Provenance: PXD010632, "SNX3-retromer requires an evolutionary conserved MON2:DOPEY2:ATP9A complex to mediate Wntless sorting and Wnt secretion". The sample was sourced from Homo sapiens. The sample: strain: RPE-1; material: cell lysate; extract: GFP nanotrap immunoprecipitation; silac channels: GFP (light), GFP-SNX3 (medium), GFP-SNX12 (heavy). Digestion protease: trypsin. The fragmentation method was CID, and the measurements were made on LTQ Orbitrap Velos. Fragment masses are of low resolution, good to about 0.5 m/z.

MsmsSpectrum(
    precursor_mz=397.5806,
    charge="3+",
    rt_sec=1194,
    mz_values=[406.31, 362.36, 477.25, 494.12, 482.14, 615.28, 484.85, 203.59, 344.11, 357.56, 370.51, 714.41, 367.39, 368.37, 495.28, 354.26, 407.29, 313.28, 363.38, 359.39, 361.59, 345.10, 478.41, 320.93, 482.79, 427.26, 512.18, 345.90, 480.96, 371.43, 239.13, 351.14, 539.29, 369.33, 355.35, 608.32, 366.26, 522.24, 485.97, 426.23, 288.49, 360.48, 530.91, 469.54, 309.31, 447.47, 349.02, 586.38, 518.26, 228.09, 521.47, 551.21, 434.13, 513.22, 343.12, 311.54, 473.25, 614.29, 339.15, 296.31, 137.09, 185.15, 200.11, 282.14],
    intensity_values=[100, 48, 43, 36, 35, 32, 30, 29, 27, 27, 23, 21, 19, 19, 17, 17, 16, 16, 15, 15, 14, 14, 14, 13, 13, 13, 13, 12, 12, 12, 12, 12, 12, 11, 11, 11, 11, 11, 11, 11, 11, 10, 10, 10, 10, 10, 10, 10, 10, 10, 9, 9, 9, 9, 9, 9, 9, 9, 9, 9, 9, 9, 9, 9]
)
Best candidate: NLK(+4)PSAVAPQR(+6), firm, 99%
Modifications: a SILAC label on K3 and a heavy SILAC label on R11 | Formula: C45[13C]6H85[2H]4N17O15 | Error: +2.0 ppm | Matched intensity: 27% | Bonds covered: 5 of 10 | Protein's organism: Homo sapiens | Residues whose order the peaks leave open: N1-L2, K3-A6, Q10-R11
Marked peaks: 200.11 is a2 | 228.09 is b2 | 309.31 is y2 | 406.31 is y3 | 407.29 is y3 isotope | 477.25 is y4 | 478.41 is y4 isotope | 482.14 is y9^2 | 615.28 is b6 | 714.41 is b7